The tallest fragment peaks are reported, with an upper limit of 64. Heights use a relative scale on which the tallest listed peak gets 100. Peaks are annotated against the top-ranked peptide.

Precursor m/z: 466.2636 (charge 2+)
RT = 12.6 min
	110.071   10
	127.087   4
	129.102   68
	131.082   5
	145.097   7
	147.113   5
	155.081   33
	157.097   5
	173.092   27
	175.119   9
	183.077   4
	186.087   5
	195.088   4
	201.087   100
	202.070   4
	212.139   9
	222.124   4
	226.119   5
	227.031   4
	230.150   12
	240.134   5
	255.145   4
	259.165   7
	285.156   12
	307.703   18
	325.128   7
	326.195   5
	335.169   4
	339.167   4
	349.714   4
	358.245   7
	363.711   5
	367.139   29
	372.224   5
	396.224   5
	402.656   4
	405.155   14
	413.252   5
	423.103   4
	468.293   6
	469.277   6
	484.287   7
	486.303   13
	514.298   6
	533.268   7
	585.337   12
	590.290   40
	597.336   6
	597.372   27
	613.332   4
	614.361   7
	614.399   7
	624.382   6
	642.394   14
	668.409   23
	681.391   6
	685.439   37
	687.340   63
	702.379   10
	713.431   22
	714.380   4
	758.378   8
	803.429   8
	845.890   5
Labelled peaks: 702.38: y7, 803.43: y8, 230.15: b2, 358.25: b3, 486.30: b4, 642.39: b6, 713.43: b7, 201.09: y2-H2O, 212.14: b2-H2O, 468.29: b4-H2O, 469.28: b4-NH3, 624.38: b6-H2O, 614.40: a6, 685.44: a7, 285.16: internal QGV, 413.25: internal KQGV
Rank 1: KTKQGVAEA (prob. 0.99)
PTMs: none | Elemental formula: C39H70N12O14 | Monoisotopic mass: 930.5134 Da | Precursor error: -0.9 ppm | Matched intensity: 33% | Backbone bonds with an ion: 6 of 8 | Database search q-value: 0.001 | Protein: Alpha-synuclein (SNCA, P37840) | Residues: 21-29 | Protein's organism: Homo sapiens | Measured neutral mass: 930.513 Da | Order not shown by the fragments: G5-V6, E8-A9

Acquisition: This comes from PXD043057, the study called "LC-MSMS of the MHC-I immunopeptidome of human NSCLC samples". Derived from Homo sapiens. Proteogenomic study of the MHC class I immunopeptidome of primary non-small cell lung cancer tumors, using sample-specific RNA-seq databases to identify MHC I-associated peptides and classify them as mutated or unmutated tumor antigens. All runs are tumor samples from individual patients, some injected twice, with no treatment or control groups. Sample conditions: material: lung tumor tissue; clinical group: non-small cell lung carcinoma; extract: MHC class I immunoprecipitation (W6/32), eluted peptides. Protease treatment was omitted before the peptides were measured. Tandem mass spectra were obtained on orbitrap.